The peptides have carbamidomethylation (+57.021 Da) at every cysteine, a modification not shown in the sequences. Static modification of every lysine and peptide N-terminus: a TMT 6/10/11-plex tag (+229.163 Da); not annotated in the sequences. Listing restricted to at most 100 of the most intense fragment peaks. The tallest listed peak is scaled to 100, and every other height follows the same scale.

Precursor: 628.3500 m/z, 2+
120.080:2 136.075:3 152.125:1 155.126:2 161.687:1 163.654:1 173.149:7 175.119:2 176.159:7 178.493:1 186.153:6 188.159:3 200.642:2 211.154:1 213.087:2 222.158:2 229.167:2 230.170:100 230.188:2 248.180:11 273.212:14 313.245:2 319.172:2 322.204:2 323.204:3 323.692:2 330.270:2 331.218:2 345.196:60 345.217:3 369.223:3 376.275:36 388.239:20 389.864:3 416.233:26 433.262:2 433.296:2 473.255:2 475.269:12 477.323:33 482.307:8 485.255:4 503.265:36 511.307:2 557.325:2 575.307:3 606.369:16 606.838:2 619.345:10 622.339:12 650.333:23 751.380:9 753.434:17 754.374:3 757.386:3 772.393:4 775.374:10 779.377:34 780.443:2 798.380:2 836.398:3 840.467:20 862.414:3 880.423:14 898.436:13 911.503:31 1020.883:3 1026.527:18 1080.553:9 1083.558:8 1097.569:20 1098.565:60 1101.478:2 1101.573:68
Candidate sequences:
- DASFETK: 0.99
Modified residues: only the fixed ones
Matched intensity: 60%
Source protein: Destrin (DSTN, P60981)
Organism: Homo sapiens
Fragment assignments:
230.170 whole tag
345.196 b1
376.275 y1
503.265 b3
779.377 b5
477.323 y2
911.503 y6
416.233 b2
650.333 b4
388.239 a2
840.467 y5
753.434 y4
606.369 y3
880.423 b6
475.269 a3
622.339 a4
619.345 precursor-H2O++
751.380 a5
485.255 b3-H2O
862.414 b6-H2O
120.080 F immonium

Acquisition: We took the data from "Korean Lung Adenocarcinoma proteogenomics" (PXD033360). Material from Homo sapiens was analysed. The sample: material: lung tissue; clinical group: never-smoker lung adenocarcinoma without EGFR or ALK alteration; extract: tryptic peptides, high-pH reversed-phase fraction, global proteome; fraction: 5. The sample was digested using trypsin. The instrument in this experiment was Q Exactive; ions were fragmented by HCD.